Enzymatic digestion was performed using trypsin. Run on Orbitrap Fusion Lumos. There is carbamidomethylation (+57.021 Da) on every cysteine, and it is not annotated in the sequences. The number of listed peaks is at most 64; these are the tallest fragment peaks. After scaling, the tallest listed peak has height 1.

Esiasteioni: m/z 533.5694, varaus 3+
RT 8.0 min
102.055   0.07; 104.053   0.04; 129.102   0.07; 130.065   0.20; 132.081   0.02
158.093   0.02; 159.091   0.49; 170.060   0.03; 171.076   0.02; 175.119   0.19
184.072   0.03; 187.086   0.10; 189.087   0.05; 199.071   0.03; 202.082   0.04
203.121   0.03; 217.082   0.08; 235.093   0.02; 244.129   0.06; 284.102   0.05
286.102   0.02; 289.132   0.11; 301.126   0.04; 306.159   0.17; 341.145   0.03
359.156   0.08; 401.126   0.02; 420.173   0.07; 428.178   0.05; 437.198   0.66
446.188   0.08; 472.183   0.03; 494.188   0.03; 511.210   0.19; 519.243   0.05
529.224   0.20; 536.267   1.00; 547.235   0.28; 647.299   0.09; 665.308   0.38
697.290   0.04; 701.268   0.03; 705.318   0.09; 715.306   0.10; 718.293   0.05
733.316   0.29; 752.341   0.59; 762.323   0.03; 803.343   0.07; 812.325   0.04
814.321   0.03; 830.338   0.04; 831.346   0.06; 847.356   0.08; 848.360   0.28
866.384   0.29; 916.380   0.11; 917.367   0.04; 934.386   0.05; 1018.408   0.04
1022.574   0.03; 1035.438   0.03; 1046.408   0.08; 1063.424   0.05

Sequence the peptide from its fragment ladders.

The precursor appears at m/z 533.5694 with charge 3+; its neutral mass is 1597.686 Da.

The y ions, taken from the C-terminus, build up from water plus a proton (19.018):
y1 175.119: +156.101 = R
y2 306.159: +131.040 = M
y3 437.198: +131.039 = M
y4 536.267: +99.069 = V
y5 665.308: +129.041 = E
y6 752.341: +87.033 = S
y7 866.384: +114.043 = N
Last y ion to MH+: 732.31 = a gap, not read here

b series, read from the N-terminus, beginning at a proton (1.007):
b2 244.129: +243.122 = a gap that may be D + K, or R + S (this step gives no order)
b3 359.156: +115.027 = D
b4 446.188: +87.032 = S
b5 547.235: +101.047 = T
b6 733.316: +186.081 = W
b7 847.356: +114.040 = N
b8 934.386: +87.030 = S
b9 1063.424: +129.038 = E

Result: [243.122 Da]DSTWNSEVMMR, incomplete where a mass is shown.

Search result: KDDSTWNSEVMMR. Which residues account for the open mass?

KD accounts for the 243.122 gap (calc. 243.122).
Its calculated mass is 1597.686 Da, and the precursor gives 1597.686.

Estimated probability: 99%
Interpreted peaks:
102.055 E immonium
104.053 M immonium
158.093 y1-NH3+
159.091 W immonium
171.076 b3-H2O++
175.119 y1+
184.072 NS-H2O internal
189.087 ST internal
199.071 SE-H2O internal
202.082 NS internal
217.082 SE internal
244.129 b2+
289.132 y2-NH3+
301.126 WN internal
306.159 y2+
341.145 b3-H2O+
359.156 b3+
420.173 y3-NH3+
428.178 b4-H2O+
437.198 y3+
446.188 b4+
519.243 y4-NH3+
529.224 b5-H2O+
536.267 y4+
547.235 b5+
647.299 y5-H2O+
665.308 y5+
705.318 a6+
715.306 b6-H2O+
733.316 b6+
752.341 y6+
847.356 b7+
866.384 y7+
916.380 b8-H2O+
917.367 b8-NH3+
934.386 b8+
1035.438 y8-NH3+
1046.408 b9-NH3+
1063.424 b9+